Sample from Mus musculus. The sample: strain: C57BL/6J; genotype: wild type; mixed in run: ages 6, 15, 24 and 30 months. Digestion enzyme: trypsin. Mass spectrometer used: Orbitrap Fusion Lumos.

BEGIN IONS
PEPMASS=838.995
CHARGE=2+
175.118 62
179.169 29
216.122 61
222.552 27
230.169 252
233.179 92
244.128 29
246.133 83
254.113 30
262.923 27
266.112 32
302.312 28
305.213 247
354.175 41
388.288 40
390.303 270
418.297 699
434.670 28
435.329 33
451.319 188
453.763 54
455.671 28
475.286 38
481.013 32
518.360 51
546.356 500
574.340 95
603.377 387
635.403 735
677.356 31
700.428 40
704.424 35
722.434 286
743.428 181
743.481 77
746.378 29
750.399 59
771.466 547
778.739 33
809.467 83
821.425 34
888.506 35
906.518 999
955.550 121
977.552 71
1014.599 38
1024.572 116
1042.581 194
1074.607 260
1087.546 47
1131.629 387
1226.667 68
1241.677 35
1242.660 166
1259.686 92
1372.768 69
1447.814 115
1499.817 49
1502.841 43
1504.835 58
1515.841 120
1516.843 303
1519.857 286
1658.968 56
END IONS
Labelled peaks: {"y1+ +K[+304.2071]": 451.319, "y3+ +PS": 635.403, "y4+ +S": 722.434, "y5+ +S": 809.467, "y6+ +P": 906.518, "y6++": 453.763, "y7+ +A": 977.552, "y8+ +P": 1074.607, "y9+ +G": 1131.629, "y10+ +Q": 1259.686, "b1+ +[+304.2071]-L": 418.297, "b2+ +Q": 546.356, "b3+ +G": 603.377, "b4+ +P": 700.428, "b5+ +A": 771.466, "b7+ +PS": 955.550, "b8+ +S": 1042.581, "b10+ +PS": 1226.667, "y4-H2O+": 704.424, "y6-H2O+": 888.506, "y10-H2O+": 1241.677, "y10-NH3+": 1242.660, "b8-H2O+": 1024.572, "a1+": 390.303, "a2+": 518.360, "int(QGPA)": 354.175, "cleaved tag": 305.213}
Candidates: {"[+304.2071]-LQGPAPSSPSK[+304.2071]": "99%"}
Modifications: a TMTpro tag on the N-terminus and a TMTpro tag on K11
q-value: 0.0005
Protein match: PGC-1 and ERR-induced regulator in muscle protein 1 (Perm1, Q149B8)
Termini: one end was not made by the enzyme